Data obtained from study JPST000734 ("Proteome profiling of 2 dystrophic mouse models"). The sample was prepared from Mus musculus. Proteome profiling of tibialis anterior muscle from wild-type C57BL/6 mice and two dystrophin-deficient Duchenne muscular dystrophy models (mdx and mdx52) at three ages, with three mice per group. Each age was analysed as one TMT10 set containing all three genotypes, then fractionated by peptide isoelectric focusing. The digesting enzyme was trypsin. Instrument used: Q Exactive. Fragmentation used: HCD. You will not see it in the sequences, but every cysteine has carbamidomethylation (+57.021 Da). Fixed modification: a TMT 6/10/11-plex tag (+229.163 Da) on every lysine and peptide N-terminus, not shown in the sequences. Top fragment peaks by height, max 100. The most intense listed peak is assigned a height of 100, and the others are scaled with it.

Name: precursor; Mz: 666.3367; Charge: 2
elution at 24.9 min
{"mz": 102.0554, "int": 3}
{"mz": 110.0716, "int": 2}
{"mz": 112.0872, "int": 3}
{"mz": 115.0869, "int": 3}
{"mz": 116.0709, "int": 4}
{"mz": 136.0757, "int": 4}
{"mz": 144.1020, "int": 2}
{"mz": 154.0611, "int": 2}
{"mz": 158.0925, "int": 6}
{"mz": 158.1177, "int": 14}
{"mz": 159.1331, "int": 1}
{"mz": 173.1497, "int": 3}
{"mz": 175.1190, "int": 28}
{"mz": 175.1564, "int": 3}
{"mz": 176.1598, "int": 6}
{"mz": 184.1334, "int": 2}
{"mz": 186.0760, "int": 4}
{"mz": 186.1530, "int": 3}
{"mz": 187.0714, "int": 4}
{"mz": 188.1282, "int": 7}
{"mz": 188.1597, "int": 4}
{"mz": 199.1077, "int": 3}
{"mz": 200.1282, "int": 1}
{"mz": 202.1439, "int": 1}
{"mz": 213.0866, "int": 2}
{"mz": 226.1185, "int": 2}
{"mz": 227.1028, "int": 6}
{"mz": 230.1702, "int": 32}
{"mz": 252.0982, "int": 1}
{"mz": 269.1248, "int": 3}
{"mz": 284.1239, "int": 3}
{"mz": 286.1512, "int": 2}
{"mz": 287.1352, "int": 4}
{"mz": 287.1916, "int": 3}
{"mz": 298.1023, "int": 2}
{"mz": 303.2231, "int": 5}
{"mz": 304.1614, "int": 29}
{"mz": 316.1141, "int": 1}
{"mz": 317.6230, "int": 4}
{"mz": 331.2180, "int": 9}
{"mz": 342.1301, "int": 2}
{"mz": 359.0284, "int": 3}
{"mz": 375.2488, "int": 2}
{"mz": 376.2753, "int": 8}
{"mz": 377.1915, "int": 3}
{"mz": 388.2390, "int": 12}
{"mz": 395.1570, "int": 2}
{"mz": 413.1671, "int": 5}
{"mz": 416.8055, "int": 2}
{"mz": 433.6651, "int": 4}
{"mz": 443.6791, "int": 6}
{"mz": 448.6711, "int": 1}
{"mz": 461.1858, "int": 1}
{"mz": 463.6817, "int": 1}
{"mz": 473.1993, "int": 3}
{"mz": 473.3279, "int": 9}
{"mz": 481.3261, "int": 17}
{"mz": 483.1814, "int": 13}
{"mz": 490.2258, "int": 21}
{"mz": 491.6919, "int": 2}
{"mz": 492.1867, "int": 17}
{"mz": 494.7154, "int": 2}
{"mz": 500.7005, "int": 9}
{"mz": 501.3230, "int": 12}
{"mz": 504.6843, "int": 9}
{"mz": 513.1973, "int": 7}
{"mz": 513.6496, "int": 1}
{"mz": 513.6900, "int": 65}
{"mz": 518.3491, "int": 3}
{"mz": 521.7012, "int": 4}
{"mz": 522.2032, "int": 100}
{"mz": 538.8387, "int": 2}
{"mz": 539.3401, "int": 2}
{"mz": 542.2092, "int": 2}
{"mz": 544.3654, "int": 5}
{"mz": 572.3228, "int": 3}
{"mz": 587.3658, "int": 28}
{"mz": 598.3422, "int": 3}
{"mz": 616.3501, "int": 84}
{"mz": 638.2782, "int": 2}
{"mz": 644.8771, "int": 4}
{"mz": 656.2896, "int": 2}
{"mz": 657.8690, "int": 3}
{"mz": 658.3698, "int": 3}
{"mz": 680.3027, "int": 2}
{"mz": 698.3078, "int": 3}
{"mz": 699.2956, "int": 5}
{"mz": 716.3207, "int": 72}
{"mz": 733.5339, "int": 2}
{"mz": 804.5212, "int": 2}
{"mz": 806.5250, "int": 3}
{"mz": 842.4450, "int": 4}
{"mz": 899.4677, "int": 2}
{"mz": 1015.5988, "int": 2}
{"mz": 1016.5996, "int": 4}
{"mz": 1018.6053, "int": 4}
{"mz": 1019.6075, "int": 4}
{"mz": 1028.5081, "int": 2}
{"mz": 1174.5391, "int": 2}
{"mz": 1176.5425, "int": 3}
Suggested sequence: TGLDPEGEER (prob. 99%)
Modifications: only the fixed ones | Chemical formula: C52[13C]4H91N14[15N]O22 | Monoisotopic mass: 1330.6568 Da | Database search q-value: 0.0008 | Species: Mus musculus | Observed mass: 1330.659 Da | Residues the ladder does not order: P5-E6
Ions assigned: b4 (616.3501); y6 (716.3207); whole tag (230.1702); y2 (304.1614); y1 (175.1190); y4 (490.2258); b3 (501.3230); b2 (388.2390); b1 (331.2180); a3 (473.3279); y1-NH3 (158.0925); y6-NH3 (699.2956); a1 (303.2231); int PEGE (413.1671); y2-NH3 (287.1352); b6 (842.4450); y6-H2O (698.3078); int PEG (284.1239); E immonium (102.0554); b4-H2O (598.3422); y4-NH3 (473.1993); R-NH3 immonium (112.0872); int DPE (342.1301); y2-H2O (286.1512); int EGE-H2O (298.1023); int PEGEE (542.2092); b8 (1028.5081); b7 (899.4677); int EGE (316.1141)